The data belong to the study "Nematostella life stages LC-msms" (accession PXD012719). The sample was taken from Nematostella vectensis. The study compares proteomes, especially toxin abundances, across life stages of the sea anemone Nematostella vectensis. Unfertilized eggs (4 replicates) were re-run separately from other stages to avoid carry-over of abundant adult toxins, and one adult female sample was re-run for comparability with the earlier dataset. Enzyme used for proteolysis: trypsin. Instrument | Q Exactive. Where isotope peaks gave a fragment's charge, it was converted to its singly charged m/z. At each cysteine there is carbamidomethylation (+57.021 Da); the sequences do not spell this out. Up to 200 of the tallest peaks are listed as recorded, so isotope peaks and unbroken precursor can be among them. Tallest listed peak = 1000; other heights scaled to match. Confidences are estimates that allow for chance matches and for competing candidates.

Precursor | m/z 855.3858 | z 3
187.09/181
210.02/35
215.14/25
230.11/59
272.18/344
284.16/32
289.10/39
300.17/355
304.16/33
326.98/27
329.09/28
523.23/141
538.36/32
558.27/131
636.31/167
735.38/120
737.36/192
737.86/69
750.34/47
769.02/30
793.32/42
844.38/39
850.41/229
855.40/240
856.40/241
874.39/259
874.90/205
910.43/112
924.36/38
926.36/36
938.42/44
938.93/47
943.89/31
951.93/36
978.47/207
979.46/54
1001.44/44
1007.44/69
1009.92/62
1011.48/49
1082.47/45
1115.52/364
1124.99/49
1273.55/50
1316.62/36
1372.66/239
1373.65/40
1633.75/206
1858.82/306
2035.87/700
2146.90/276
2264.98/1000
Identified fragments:
230.11 internal-TQ
272.18 a2
289.10 internal-QC
300.17 b2
523.23 y4
558.27 y9^2+
636.31 y5
735.38 y6
737.36 y13^2+
737.86 y13^2+ M+1
850.41 y7
874.39 y15^2+
938.42 y16^2+
938.93 y16^2+ M+1
978.47 y8
1009.92 y17-17^2+
1082.47 y18^2+
1115.52 y9
1372.66 y12
1633.75 y14
1858.82 y16-17
2035.87 y17
2146.90 y18-17
2264.98 y19
Call: LWTQCQNCTGSLHQDVLCTSR
Confidence in the match: 99%
Chemical formula: C104H166N34O36S3
Calculated mass: 2563.1366 Da
Explained intensity: 75%
Protein match: DNA polymerase (NEMVEDRAFT_v1g233970, A7RH52)
Neutral mass: 2563.136 Da
Stretches of unproven order: L1-W2, G10-L12, C18-R21